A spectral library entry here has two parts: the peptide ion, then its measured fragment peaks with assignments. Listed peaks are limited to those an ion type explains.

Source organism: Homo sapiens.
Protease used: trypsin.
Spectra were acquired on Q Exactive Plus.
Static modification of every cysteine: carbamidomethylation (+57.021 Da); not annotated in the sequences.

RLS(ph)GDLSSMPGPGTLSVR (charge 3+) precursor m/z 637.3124
m/z 127.086, Int. 25 [b2-NH3++];
m/z 155.081, Int. 137 [internal PG];
m/z 175.119, Int. 100 [y1+];
m/z 215.138, Int. 24 [internal TL];
m/z 229.117, Int. 46 [internal DL];
m/z 270.192, Int. 28 [b2+];
m/z 339.213, Int. 86 [b3-H3PO4+];
m/z 356.209, Int. 114 [y7-H2O++];
m/z 361.217, Int. 49 [y3+];
m/z 365.215, Int. 332 [y7++];
m/z 385.207, Int. 249 [y8-NH3++];
m/z 393.725, Int. 22 [y8++];
m/z 433.245, Int. 49 [y9-H2O++];
m/z 442.252, Int. 386 [y9++];
m/z 474.304, Int. 63 [y4+];
m/z 511.259, Int. 77 [b5-H3PO4+];
m/z 575.349, Int. 65 [y5+];
m/z 609.239, Int. 178 [b5+];
m/z 632.368, Int. 156 [y6+];
m/z 722.319, Int. 84 [b6+];
m/z 729.424, Int. 272 [y7+];
m/z 786.446, Int. 427 [y8+];
m/z 791.342, Int. 127 [b7-H2O+];
m/z 878.376, Int. 157 [b8-H2O+];
m/z 883.496, Int. 999 [y9+];
m/z 929.448, Int. 100 [b9-H3PO4+]
Confidence in the match: secure

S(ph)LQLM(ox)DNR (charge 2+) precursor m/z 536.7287
m/z 158.092, Int. 52 [y1-NH3+];
m/z 175.118, Int. 205 [y1+];
m/z 183.112, Int. 161 [b2-H3PO4+];
m/z 253.095, Int. 56 [a2+];
m/z 289.161, Int. 782 [y2+];
m/z 311.170, Int. 999 [b3-H3PO4+];
m/z 387.680, Int. 108 [y6-H2O++];
m/z 404.190, Int. 79 [y3+];
m/z 487.225, Int. 216 [y4-CH4SO+];
m/z 551.222, Int. 261 [y4+];
m/z 600.310, Int. 898 [y5-CH4SO+];
m/z 664.308, Int. 748 [y5+];
m/z 792.364, Int. 226 [y6+]
Confidence in the match: secure